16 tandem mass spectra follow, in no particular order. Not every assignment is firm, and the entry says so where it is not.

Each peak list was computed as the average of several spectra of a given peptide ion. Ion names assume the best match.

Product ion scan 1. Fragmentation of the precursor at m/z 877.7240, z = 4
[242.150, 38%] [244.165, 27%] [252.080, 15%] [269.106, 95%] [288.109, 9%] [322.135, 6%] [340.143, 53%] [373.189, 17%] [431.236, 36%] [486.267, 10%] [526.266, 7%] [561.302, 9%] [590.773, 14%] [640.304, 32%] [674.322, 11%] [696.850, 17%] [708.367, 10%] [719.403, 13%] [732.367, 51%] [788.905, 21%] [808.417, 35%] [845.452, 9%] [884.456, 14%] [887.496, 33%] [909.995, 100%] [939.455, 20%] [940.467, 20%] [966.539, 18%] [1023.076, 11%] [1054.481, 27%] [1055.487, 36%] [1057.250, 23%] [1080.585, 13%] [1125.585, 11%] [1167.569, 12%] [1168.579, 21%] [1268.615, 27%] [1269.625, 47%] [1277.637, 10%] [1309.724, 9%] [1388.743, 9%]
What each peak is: int(LAG) (242.150); b2 (269.106); b3-18 (322.135); b3 (340.143); y3 (431.236); b10^2 (590.773); b11^2 (640.304); y6 (674.322); b12^2 (696.850); b13^2 (732.367); b14^2 (788.905); b15^2 (845.452); y8 (884.456); y17^2 (909.995); y18^2 (966.539); y19^2 (1023.076); y30^3 (1080.585)
Sequences that fit: {"MHAPTERLDEVIALLPGAERPTILPLAGDQQR": 0.90}

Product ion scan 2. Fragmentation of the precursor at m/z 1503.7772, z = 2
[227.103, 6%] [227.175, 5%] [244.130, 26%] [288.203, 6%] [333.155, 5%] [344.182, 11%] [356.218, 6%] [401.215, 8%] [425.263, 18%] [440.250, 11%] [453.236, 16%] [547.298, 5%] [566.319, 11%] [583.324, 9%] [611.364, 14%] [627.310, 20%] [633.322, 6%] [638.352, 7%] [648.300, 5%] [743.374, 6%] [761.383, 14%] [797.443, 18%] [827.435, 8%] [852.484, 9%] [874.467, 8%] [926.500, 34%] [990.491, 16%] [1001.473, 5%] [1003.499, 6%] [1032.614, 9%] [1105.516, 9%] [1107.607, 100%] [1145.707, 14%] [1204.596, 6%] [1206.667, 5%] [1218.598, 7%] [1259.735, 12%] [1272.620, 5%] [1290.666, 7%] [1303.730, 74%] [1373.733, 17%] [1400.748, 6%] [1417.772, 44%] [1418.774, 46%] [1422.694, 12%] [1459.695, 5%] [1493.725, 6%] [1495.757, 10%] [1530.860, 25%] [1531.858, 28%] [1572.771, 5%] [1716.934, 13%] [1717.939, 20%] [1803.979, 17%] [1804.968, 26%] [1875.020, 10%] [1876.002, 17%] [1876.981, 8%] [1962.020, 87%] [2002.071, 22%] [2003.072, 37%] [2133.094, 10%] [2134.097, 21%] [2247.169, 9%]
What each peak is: y2 (288.203); int(GFQ) (333.155); y3 (425.263); y5 (611.364); b6 (633.322); b7-18 (743.374); b7 (761.383); y6 (797.443); b8 (874.467); y9 (1107.607); y10 (1206.667); b12-18 (1272.620); y11 (1303.730); y12-17 (1400.748); y12 (1417.772); y12 M+1 (1418.774); y13 (1530.860); y13 M+1 (1531.858); b14-17 (1572.771); y14 (1716.934); y14 M+1 (1717.939); y15 (1803.979); y15 M+1 (1804.968); y16 (1875.020); y16 M+1 (1876.002); y16 M+2 (1876.981); y18 (2133.094); y18 M+1 (2134.097)
Sequences that fit: {"LSDLGFQIEEASWLNPVPNVWSVHIR": 0.99}

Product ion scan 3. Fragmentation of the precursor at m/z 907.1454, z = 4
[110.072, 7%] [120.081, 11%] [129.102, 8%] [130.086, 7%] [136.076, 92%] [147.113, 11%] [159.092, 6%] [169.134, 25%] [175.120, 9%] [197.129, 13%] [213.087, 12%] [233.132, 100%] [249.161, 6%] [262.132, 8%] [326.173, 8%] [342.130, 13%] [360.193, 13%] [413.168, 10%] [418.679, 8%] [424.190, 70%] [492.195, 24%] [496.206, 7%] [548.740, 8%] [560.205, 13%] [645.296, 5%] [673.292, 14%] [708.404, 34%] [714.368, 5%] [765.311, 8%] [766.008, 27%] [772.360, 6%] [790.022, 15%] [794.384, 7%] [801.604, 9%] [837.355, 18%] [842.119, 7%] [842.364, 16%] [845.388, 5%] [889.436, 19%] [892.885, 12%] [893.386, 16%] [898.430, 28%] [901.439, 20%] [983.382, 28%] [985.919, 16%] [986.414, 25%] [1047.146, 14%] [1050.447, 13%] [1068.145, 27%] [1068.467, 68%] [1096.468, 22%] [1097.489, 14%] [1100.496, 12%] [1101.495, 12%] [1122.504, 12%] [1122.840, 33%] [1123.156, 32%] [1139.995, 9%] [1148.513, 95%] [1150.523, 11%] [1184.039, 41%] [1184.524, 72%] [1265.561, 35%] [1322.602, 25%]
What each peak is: imm H (110.072); imm F (120.081); y1-18 (129.102); y1-17 (130.086); imm Y (136.076); y1 (147.113); imm W (159.092); b2-64 (197.129); int(PD) (213.087); a2 (233.132); int(PVE) (326.173); int(PDE) (342.130); b3-64 (360.193); int(PDEA) (413.168); b3 (424.190); int(PDEAM[+15.9949]) (560.205); int(PDEAM[+15.9949]L) (673.292); y5 (708.404); b6 (765.311); y18^3 (766.008); b7-64 (772.360); y27^4 (842.119); y27^4 M+1 (842.364); y14^2 (892.885); y14^2 M+1 (893.386); b8 (983.382); y15^2 (985.919); y15^2 M+1 (986.414); y16^2 (1050.447); y26^3 (1068.145); a9 (1068.467); b9 (1096.468); b9 M+1 (1097.489); y27^3 (1122.504); y27^3 M+1 (1122.840); y18-17^2 (1139.995); y18^2 (1148.513); y19^2 (1184.039); y19^2 M+1 (1184.524); y20^2 (1265.561)
Sequences that fit: {"M[+15.9949]IYPDEAM[+15.9949]LYAPVEWHDC[+57.0215]SEGFEDIRYEK": 0.90}

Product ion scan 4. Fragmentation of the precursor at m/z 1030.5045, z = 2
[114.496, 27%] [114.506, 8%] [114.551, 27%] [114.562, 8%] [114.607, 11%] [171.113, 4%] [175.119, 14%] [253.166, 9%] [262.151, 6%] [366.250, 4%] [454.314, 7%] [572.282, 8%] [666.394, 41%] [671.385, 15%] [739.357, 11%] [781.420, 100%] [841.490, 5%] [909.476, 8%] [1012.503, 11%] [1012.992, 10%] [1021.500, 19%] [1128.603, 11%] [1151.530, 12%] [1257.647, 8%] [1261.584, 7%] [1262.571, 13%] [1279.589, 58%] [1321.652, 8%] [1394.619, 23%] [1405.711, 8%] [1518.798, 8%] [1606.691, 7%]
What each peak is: y1 (175.119); b2-17 (253.166); y2 (262.151); b3-17 (366.250); b4 (454.314); b6 (666.394); y7 (739.357); b7 (781.420); b8 (909.476); parent-18^2 (1021.500); y10 (1151.530); y11-18 (1261.584); y11-17 (1262.571); y11 (1279.589); b11 (1321.652); y12 (1394.619); y14 (1606.691)
Sequences that fit: {"LRLAPDDQPWEMGFAASR": 0.90}

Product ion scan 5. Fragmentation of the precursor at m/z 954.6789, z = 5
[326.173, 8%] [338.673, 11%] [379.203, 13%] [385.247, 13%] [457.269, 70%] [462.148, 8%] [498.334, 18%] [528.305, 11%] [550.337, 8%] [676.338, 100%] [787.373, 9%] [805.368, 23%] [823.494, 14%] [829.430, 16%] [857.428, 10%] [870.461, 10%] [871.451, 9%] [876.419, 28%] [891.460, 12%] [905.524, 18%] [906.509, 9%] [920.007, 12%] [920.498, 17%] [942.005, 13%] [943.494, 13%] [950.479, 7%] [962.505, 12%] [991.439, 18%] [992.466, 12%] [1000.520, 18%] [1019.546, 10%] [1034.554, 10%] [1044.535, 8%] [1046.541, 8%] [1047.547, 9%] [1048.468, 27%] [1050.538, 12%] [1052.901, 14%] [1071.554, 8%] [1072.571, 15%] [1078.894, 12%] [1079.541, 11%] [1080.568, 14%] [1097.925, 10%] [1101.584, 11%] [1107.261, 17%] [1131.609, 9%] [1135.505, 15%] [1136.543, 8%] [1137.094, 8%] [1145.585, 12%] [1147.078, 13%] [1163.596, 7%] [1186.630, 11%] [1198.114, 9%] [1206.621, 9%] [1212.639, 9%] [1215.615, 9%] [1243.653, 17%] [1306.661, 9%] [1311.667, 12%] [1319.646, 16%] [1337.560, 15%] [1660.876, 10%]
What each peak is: y6^2 (338.673); y3 (379.203); b5 (550.337); y6 (676.338); y7-18 (787.373); y7 (805.368); b16^2 (870.461); y8 (876.419); b9 (905.524); b17^2 (920.007); b17^2 M+1 (920.498); y9 (991.439); y10 (1048.468); b29^3 (1052.901); b20-18^2 (1071.554); b20^2 (1080.568); b30^3 (1107.261); b11 (1131.609); y11 (1135.505); b21^2 (1137.094); b22^2 (1186.630); y13 (1337.560)
Sequences that fit: {"LSVLHGINAPEFFDKAVFSSLVLTLRDEGYISDSGDAEPAETMK": 0.90}

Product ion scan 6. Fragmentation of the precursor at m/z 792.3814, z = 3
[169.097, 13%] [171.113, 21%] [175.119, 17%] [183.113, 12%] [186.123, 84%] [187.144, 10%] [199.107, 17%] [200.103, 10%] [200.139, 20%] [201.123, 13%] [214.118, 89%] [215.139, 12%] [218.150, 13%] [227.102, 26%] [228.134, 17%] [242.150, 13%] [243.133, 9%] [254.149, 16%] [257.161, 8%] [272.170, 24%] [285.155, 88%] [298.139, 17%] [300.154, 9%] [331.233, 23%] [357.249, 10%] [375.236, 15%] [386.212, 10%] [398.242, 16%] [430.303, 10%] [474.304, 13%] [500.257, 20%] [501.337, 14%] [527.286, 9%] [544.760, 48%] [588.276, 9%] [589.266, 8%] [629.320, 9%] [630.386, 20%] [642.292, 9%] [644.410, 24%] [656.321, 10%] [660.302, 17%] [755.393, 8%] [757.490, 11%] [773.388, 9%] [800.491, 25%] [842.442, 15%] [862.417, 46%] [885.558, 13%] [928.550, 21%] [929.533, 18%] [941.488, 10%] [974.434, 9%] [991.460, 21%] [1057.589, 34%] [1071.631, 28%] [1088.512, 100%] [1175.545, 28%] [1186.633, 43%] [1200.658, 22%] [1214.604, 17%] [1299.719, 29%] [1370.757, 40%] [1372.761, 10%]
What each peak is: y1 (175.119); b2-18 (183.113); b2 (201.123); int(AGL) (242.150); y2 (272.170); int(PEA) (298.139); int(IAD) (300.154); y3 (386.212); y4 (500.257); y9^2 (544.760); y10^2 (588.276); b5 (589.266); b6-18 (642.292); b6 (660.302); b7 (773.388); y7 (862.417); y8-17 (974.434); y8 (991.460); y9 (1088.512); y10 (1175.545)
Sequences that fit: {"LSMEQAIADAGLSPEAYQNNPR": 0.99}

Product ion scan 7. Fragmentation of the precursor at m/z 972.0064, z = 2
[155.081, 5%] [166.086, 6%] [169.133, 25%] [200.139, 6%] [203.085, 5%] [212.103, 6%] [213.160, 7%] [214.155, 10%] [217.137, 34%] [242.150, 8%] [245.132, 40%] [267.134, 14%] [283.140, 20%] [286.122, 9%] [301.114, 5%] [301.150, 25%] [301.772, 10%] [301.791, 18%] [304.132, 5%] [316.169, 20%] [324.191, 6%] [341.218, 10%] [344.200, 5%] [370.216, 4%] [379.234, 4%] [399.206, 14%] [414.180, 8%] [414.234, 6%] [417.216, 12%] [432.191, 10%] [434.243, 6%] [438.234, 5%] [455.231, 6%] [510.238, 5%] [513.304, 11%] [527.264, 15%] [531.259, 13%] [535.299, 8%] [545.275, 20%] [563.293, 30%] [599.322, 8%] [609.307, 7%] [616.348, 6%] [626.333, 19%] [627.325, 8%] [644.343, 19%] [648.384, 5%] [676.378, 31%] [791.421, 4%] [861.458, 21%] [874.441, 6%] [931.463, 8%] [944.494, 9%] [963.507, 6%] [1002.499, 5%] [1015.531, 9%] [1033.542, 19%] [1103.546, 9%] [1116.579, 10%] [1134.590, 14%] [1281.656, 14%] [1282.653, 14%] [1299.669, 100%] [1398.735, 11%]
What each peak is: y1 (166.086); int(MA) (203.085); a2 (217.137); b2 (245.132); y2 (267.134); int(ATQ-18) (283.140); int(MAT-18) (286.122); int(ATQ) (301.150); int(MAT) (304.132); b3 (316.169); b4-18 (399.206); b4 (417.216); int(MATQ) (432.191); b5-18 (527.264); b5 (545.275); int(PVTAGH) (563.293); a6 (616.348); b6-18 (626.333); b6 (644.343); y8 (874.441); y9 (931.463); y10 (1002.499); y11 (1103.546); y13-18 (1281.656); y13-17 (1282.653); y13 (1299.669); y14 (1398.735)
Sequences that fit: {"LMATQVPVTAGHINATATF": 0.99}

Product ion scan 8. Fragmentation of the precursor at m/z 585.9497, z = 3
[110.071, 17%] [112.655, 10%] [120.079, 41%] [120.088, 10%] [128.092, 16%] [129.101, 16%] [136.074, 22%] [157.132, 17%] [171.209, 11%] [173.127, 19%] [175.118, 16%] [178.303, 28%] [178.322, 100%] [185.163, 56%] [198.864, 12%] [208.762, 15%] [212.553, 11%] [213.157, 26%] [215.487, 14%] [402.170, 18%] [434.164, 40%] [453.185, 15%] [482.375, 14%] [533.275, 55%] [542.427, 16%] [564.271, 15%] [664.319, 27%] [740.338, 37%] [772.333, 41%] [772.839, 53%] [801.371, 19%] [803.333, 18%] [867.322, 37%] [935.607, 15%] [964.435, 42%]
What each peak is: imm H (110.071); imm F (120.079); imm Y (136.074); y1 (175.118); a2 (185.163); b2 (213.157); y4 (533.275); y5 (664.319); y12-64^2 (740.338); y12^2 (772.333); y12^2 M+1 (772.839); y6 (801.371); y7 (964.435)
Sequences that fit: {"LVGEM[+15.9949]FVYHMPFNR": 0.90}

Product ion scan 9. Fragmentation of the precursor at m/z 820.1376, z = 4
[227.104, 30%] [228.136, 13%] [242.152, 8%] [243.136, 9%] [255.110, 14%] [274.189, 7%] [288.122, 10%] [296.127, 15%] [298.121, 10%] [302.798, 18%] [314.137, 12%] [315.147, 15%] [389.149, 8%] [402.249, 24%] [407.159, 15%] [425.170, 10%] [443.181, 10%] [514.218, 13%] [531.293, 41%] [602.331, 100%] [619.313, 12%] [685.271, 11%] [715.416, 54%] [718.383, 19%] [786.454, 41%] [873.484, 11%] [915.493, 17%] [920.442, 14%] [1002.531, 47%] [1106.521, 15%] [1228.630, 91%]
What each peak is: int(PE) (227.104); int(QV) (228.136); int(LE) (243.136); y2 (274.189); int(SEA) (288.122); int(PES-18) (296.127); int(PES) (314.137); int(WQ) (315.147); int(SDW) (389.149); y3 (402.249); int(YDQ) (407.159); int(PESE) (443.181); int(PESEA) (514.218); y4 (531.293); y5 (602.331); b5 (619.313); y6 (715.416); b6 (718.383); y7 (786.454); y8 (915.493); b8 (920.442); y9 (1002.531); b9 (1106.521); y11 (1228.630)
Sequences that fit: {"LVYDQVSDWLENTGDWQPESEAIAEQVR": 0.90}

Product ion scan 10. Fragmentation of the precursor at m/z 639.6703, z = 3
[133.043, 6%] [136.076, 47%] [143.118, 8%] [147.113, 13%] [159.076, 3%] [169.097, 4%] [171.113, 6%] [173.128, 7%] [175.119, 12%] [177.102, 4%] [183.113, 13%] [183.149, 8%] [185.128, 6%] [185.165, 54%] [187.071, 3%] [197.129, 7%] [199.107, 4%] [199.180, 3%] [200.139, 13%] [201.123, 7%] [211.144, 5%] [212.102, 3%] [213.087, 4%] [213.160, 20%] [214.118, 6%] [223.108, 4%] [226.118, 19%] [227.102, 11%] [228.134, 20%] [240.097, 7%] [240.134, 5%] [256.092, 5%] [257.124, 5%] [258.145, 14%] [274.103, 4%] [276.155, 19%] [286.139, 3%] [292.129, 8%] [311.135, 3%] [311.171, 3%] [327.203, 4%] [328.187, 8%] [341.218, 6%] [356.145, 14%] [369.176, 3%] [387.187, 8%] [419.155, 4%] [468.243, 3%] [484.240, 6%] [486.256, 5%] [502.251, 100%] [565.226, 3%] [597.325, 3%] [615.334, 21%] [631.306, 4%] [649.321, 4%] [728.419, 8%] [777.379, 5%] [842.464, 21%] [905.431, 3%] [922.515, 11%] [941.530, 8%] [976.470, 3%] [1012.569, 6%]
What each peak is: imm Y (136.076); int(AV-28) (143.118); y1 (147.113); int(AS) (159.076); int(AV) (171.113); int(LP-28) (183.149); a2 (185.165); int(DA) (187.071); int(PE-28) (199.107); int(NL-28) (200.139); int(LP) (211.144); b2 (213.160); int(VN) (214.118); int(PE) (227.102); int(NL) (228.134); int(DAS-18) (256.092); int(QQ) (257.124); y2-18 (258.145); int(DAS) (274.103); y2 (276.155); int(VDA) (286.139); int(YQ) (292.129); int(VNL) (327.203); b3 (328.187); int(NLL) (341.218); int(PEE) (356.145); y3-18 (387.187); b5-18 (468.243); y4-18 (484.240); b5 (486.256); y4 (502.251); y5-18 (597.325); y5 (615.334); b6-18 (631.306); b6 (649.321); y6 (728.419); b7 (777.379); y7 (842.464); b8 (905.431); y8 (941.530); b9 (976.470); y9 (1012.569)
Sequences that fit: {"LVDASYQQAVNLLPEEK": 0.99}

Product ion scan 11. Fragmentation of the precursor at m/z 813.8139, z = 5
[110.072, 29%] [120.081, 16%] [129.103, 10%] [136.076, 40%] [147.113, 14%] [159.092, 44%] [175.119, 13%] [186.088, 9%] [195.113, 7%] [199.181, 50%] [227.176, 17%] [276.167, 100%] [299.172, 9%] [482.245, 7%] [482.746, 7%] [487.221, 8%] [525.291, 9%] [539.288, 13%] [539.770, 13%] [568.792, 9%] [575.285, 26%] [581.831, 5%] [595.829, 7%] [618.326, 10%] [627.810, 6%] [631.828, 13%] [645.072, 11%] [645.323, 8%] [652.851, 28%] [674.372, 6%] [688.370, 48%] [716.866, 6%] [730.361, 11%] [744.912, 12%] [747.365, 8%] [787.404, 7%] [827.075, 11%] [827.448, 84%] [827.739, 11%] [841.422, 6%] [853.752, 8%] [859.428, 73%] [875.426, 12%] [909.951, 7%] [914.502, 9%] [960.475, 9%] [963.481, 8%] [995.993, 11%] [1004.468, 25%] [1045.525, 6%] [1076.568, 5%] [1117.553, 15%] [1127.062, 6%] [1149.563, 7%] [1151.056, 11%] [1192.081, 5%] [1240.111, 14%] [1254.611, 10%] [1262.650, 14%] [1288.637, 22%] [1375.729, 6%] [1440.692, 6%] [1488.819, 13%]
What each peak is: imm H (110.072); imm Y (136.076); imm W (159.092); y1 (175.119); int(PP) (195.113); a2 (199.181); b2 (227.176); y2 (276.167); int(PPEY) (487.221); b8^2 (539.288); b9^2 (595.829); y5 (618.326); y10^2 (627.810); y6 (747.365); y20^3 (827.075); y13^2 (841.422); y21^3 (859.428); y7 (875.426); y14^2 (909.951); b7 (914.502); y15^2 (960.475); y16^2 (995.993); y8 (1004.468); y17^2 (1045.525); y9 (1117.553); y18^2 (1127.062); y20^2 (1240.111); y10 (1254.611); y21^2 (1288.637); y11 (1440.692)
Sequences that fit: {"LLWLNHHYIN[+0.9840]ALPPEYVATHLQWHIEQENIDTR": 0.95, "LLWLN[+0.9840]HHYINALPPEYVATHLQWHIEQENIDTR": 0.05}

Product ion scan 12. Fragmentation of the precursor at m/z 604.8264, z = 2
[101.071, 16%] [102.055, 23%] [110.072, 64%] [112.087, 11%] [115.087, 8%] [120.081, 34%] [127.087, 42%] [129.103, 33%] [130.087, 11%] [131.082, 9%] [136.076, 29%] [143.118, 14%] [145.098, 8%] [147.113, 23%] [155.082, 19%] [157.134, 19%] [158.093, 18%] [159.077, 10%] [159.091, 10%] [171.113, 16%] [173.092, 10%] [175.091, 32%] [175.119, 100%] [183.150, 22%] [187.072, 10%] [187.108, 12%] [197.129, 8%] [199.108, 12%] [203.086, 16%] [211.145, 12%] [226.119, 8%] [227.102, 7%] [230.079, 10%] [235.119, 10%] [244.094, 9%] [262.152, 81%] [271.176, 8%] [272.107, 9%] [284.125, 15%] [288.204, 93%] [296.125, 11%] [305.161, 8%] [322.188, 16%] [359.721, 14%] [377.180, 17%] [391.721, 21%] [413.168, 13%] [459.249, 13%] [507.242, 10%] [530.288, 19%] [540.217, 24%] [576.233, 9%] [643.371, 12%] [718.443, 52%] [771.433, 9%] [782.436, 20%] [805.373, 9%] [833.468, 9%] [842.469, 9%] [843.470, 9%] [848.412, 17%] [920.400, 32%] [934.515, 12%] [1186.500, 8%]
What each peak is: imm H (110.072); imm R-17 (112.087); y1-17 (158.093); y1 (175.119); a2 (183.150); b2 (211.145); y2-17 (271.176); y2 (288.204); y6-64^2 (359.721); y6^2 (391.721); y6-64 (718.443); y6 (782.436); y7-64 (833.468); y8-64 (934.515)
Sequences that fit: {"LPTDPHLM[+15.9949]LR": 0.90}

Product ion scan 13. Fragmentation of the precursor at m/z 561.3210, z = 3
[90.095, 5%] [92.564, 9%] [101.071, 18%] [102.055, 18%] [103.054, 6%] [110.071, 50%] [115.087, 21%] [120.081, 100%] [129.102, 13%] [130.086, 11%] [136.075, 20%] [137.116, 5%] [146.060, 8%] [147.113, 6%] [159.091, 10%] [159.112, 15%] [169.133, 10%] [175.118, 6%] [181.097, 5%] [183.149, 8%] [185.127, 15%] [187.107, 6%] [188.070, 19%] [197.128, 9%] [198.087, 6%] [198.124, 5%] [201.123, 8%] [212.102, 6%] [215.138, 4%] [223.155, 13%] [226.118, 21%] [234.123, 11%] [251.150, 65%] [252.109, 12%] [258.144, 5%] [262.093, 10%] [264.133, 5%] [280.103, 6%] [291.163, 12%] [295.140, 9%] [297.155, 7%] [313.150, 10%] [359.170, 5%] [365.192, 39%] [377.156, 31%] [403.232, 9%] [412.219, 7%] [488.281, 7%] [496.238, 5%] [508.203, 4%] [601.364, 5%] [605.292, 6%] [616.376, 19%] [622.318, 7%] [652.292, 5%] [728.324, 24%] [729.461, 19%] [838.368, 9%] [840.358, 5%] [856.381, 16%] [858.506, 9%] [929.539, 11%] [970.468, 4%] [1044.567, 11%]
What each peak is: imm Q (101.071); imm E (102.055); y1-18 (129.102); y1-17 (130.086); y1 (147.113); a2 (183.149); y2-18 (258.144); y5 (616.376); y6 (729.461); y7 (858.506); y8 (929.539); y9 (1044.567)
Sequences that fit: {"LPQSVLDAEIARIEK": 0.90}

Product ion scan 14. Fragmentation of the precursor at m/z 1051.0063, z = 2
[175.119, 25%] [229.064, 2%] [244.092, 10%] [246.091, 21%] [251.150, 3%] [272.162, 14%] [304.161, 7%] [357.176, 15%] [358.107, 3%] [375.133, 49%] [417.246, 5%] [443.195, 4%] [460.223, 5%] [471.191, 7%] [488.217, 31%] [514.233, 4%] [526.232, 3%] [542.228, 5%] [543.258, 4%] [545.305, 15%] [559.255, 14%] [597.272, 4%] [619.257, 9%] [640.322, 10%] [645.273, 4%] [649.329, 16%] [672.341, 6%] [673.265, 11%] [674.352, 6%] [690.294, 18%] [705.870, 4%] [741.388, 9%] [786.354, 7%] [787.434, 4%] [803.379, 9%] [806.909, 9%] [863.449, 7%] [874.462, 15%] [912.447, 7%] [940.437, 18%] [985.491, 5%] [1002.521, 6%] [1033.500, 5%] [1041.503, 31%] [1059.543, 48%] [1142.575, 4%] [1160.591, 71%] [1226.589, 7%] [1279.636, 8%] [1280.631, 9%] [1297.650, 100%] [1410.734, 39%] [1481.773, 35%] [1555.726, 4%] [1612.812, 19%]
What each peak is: y1 (175.119); b2-18 (229.064); int(LH) (251.150); y2 (304.161); b3-18 (358.107); y3 (417.246); b4-18 (471.191); y4 (545.305); y11-18^2 (640.322); y11^2 (649.329); b6-18 (673.265); y5 (674.352); y12^2 (705.870); y13^2 (741.388); b7-18 (786.354); y6 (787.434); y14^2 (806.909); y15^2 (863.449); y7 (874.462); y17^2 (985.491); y8 (1002.521); y9 (1059.543); y10-18 (1142.575); y10 (1160.591); y11-18 (1279.636); y11-17 (1280.631); y11 (1297.650); y12 (1410.734); y13 (1481.773); y14 (1612.812)
Sequences that fit: {"MN[+0.9840]ELMALHTGQSLEQIER": 0.99}

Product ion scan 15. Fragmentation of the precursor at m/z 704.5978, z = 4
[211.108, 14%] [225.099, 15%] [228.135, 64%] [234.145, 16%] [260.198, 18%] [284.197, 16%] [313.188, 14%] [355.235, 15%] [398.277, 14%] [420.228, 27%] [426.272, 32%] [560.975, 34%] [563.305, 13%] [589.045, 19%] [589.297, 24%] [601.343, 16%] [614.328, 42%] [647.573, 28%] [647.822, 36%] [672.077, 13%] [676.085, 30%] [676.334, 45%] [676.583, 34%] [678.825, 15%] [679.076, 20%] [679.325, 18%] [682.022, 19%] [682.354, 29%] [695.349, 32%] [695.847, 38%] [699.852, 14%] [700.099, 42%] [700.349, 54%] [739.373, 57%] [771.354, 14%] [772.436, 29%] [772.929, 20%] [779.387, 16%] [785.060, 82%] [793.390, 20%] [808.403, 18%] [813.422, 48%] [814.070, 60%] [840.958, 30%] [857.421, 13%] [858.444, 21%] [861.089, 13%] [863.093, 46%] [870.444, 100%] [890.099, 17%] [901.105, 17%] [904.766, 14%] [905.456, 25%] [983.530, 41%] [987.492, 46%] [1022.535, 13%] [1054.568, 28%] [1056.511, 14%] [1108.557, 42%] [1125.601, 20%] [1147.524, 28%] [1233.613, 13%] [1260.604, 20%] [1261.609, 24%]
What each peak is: b2-17 (211.108); b2 (228.135); y2 (234.145); y22^4 (647.822); y23^4 (676.334); y23^4 M+1 (676.583); y17^3 (682.354); parent-18^4 (700.099); parent-17^4 (700.349); b7 (771.354); y13^2 (772.929)
Sequences that fit: {"LNFSHGDYAEHGQRIQNLRN[+0.9840]VMSK": 0.25, "LN[+0.9840]FSHGDYAEHGQRIQNLRNVMSK": 0.20, "LNFSHGDYAEHGQRIQN[+0.9840]LRNVMSK": 0.10}

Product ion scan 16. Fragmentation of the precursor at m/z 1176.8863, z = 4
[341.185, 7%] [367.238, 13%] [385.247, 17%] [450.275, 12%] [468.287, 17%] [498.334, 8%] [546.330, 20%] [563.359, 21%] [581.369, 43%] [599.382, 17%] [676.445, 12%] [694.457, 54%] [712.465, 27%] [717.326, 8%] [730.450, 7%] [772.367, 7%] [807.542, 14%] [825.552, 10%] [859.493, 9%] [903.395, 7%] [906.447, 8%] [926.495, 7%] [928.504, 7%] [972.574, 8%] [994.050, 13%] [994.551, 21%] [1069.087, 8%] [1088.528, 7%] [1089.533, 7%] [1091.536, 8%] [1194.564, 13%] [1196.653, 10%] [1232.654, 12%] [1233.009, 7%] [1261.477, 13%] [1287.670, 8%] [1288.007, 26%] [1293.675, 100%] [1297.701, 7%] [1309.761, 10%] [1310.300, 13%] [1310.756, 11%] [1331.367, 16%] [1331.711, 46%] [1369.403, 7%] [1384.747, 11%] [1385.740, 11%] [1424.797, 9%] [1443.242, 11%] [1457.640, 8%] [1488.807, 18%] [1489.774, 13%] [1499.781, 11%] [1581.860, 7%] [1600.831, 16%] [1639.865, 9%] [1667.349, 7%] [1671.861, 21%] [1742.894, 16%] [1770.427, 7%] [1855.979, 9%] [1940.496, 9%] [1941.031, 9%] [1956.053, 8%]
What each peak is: int(PSGV) (341.185); b4-18 (367.238); b4 (385.247); b5 (498.334); y5 (546.330); b6-18 (581.369); b6 (599.382); b7-18 (694.457); b7 (712.465); y7 (730.450); b8-18 (807.542); b8 (825.552); y8 (859.493); y18^2 (928.504); y9 (972.574); y11 (1196.653); y35^3 (1232.654); y35^3 M+1 (1233.009); y12 (1297.701); y25^2 (1309.761); y38^3 (1331.711); y39^3 (1369.403); y13 (1384.747); y13 M+1 (1385.740); y27^2 (1424.797); y14 (1499.781); y15 (1600.831); y31^2 (1639.865); y16 (1671.861); y17 (1742.894); y33^2 (1770.427); y18 (1855.979); y37^2 (1940.496)
Sequences that fit: {"LSLALTLIPSGVNFDADEN[+0.9840]DPVKLLIVLAATDSTSHIEAISQLAK": 0.55, "LSLALTLIPSGVN[+0.9840]FDADENDPVKLLIVLAATDSTSHIEAISQLAK": 0.40}

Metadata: Organism(s): Escherichia coli. For these spectra the fragmentation method was HCD.